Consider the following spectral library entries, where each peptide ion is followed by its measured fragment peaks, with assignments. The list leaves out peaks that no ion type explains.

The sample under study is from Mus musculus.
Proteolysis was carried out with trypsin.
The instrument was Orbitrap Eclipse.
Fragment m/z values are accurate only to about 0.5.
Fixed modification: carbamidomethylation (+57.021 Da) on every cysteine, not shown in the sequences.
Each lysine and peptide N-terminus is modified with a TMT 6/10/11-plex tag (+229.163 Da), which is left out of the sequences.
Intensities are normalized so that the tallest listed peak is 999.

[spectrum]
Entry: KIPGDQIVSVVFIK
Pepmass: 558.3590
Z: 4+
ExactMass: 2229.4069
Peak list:
(549.68, 999) = b_6^2+
(606.21, 727) = b_7^2+
(699.43, 572) = b_9^2+
(485.57, 490) = b_5^2+
(376.28, 485) = y_1
(636.48, 467) = y_3
(655.77, 380) = b_8^2+
(489.39, 330) = y_2
(637.65, 209) = y_3 M+1
(735.59, 127) = y_4
(490.37, 114) = y_2 M+1
(377.30, 102) = y_1 M+1
(350.98, 85) = b_2^2+
(736.56, 53) = y_4 M+1
(921.59, 48) = y_6
(748.55, 44) = b_10^2+
(587.58, 25) = b_1
(922.57, 22) = y_6 M+1
(969.59, 22) = b_5
(1097.64, 21) = b_6
ID confidence: confident

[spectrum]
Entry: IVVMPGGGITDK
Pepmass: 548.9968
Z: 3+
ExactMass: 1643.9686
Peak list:
(376.33, 999) = y_1
(592.36, 970) = y_3
(672.47, 924) = b_4
(541.46, 789) = b_3
(940.56, 413) = b_8
(442.41, 400) = b_7^2+ or b_2
(491.30, 359) = y_2
(751.48, 277) = b_5-18
(673.66, 236) = b_4 M+1
(343.36, 218) = b_1
(593.44, 181) = y_3 M+1
(377.39, 149) = y_1 M+1
(752.44, 148) = b_5-18 M+1
(542.55, 142) = b_3 M+1
(941.57, 137) = b_8 M+1
(492.45, 118) = y_2 M+1
(876.51, 110) = y_7
(315.30, 94) = a_1
(487.36, 87) = y_8^2+
(883.51, 82) = b_7
ID confidence: confident